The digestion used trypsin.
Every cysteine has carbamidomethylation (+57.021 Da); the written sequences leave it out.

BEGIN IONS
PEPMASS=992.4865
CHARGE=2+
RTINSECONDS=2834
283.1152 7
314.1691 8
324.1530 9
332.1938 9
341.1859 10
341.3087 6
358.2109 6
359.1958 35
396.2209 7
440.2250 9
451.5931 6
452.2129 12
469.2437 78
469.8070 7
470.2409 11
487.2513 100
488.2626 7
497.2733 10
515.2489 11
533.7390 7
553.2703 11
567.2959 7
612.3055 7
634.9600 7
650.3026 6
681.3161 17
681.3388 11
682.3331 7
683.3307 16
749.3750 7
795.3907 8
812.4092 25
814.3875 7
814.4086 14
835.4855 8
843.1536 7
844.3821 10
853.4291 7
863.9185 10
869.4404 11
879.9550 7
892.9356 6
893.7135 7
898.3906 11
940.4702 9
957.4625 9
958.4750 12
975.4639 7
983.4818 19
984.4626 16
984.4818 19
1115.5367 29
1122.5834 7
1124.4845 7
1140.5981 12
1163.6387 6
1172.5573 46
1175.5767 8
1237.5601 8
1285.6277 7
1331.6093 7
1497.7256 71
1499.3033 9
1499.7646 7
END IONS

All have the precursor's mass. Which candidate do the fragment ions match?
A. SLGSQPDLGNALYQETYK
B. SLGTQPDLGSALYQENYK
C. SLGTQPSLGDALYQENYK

B - SLGTQPDLGSALYQENYK. How many b and y ions match? 1 for A, 15 for B and 10 for C.

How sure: firm, 99%
Fragment assignments:
553.27	y4
681.32	y5
844.38	y6
957.46	y7
1115.54	y9
1172.56	y10
1285.63	y11
1497.73	y13
749.38	y13^2
863.92	y15^2
359.20	b4
487.25	b5
812.41	b8
869.44	b9
1140.60	b12
940.47	y17-NH3^2
341.19	b4-H2O
469.24	b5-H2O
795.39	b8-NH3
1122.58	b12-H2O
983.48	prec-H2O^2